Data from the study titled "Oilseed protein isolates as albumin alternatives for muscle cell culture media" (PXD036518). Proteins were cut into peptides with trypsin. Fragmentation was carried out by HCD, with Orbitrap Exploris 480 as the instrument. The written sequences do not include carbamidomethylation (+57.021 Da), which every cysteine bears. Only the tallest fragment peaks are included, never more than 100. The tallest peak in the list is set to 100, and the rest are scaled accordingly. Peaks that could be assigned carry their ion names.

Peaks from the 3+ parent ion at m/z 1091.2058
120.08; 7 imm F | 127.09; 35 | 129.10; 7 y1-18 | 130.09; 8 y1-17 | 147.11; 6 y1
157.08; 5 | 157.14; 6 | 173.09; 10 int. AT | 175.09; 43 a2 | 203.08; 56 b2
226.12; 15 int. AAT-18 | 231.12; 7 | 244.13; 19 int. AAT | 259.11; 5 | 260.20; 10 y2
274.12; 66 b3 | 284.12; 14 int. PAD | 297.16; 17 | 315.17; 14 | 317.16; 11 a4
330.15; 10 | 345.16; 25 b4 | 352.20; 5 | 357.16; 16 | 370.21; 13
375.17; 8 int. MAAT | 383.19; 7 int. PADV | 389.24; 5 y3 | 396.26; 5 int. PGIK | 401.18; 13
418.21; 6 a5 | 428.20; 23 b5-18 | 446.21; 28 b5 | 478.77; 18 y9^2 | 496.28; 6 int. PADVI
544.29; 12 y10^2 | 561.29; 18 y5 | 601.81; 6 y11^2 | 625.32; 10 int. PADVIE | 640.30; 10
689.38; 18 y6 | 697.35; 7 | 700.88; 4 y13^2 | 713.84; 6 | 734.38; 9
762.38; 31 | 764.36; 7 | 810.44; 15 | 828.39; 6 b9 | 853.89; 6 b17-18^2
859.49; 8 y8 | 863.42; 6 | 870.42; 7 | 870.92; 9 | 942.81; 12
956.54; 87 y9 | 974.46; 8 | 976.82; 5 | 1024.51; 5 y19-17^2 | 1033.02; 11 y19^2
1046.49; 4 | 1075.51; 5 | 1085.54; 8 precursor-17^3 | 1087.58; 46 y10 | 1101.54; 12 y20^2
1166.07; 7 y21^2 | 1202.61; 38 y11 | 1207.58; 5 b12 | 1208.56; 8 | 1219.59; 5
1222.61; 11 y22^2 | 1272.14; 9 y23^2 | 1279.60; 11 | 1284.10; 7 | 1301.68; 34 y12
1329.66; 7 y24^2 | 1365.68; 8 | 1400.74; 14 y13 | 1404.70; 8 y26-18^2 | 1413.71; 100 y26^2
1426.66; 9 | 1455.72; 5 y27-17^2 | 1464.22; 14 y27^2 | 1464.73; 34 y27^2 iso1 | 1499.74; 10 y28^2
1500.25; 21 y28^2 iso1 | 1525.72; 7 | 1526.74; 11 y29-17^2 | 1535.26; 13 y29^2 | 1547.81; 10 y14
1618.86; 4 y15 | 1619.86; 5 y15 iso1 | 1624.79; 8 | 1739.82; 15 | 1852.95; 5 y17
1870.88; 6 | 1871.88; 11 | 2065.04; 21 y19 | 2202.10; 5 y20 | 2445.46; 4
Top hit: AMAATPADVIEHPDAYAFVVDMPGIKGDEIK (prob. 0.99)
Modified residues: none; Elemental formula: C146H227N35O46S2; Mass error: +0.5 ppm; Cleavages seen: 24 of 30; Taxon: Brassica napus; Observed mass: 3270.596 Da; Order not fixed by the main ion series: A1-M2, P6-A7, P13-D14, A15-Y16, G24-I25, G27-D28